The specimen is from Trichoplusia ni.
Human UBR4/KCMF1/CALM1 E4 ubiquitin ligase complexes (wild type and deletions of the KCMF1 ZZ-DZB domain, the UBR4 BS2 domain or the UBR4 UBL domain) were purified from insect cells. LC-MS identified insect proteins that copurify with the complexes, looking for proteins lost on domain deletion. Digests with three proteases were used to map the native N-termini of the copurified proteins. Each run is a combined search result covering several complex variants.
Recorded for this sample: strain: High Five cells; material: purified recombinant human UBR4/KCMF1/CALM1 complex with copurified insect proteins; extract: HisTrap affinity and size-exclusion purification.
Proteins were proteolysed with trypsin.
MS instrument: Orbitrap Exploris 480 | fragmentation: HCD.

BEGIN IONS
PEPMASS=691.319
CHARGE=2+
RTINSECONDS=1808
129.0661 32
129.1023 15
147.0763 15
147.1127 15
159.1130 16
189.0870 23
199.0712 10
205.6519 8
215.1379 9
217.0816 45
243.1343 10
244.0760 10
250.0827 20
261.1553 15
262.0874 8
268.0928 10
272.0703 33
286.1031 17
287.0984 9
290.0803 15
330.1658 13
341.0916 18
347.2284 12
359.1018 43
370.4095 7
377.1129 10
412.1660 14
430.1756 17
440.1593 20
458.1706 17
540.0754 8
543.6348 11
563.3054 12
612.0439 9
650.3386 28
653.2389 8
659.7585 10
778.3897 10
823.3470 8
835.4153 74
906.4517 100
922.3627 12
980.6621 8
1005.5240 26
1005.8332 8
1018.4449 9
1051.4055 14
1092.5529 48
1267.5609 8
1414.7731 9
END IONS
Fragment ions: y1 +K = 147.1127 | y3 +SI = 347.2284 | y5 +SE = 563.3054 | y6 +S = 650.3386 | y7 +Q = 778.3897 | y8 +G = 835.4153 | y9 +A = 906.4517 | y10 +V = 1005.5240 | y11 +S = 1092.5529 | b2 +EC[Carbamidomethyl] = 290.0803 | b3 +S = 377.1129 | y1-H2O = 129.1023 | b2-H2O = 272.0703 | b3-H2O = 359.1018 | b4-H2O = 458.1706 | a2 = 262.0874 | int. AG = 129.0661 | int. SE-CO = 189.0870 | int. SE-H2O = 199.0712 | int. SE = 217.0816 | int. ESI = 330.1658
Interpretation: EC[Carbamidomethyl]SVAGQSSESIK (confident, 99%)
Modifications: carbamidomethylation on C2
Intensity explained: 64%
Bond coverage: 9 of 12
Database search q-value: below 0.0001
Protein: Ubiquitin carboxyl-terminal hydrolase (LOC113501537, A0A7E5WEC8)
Taxon: Trichoplusia ni
Order not shown by the fragments: E1-C2, S9-E10, S11-I12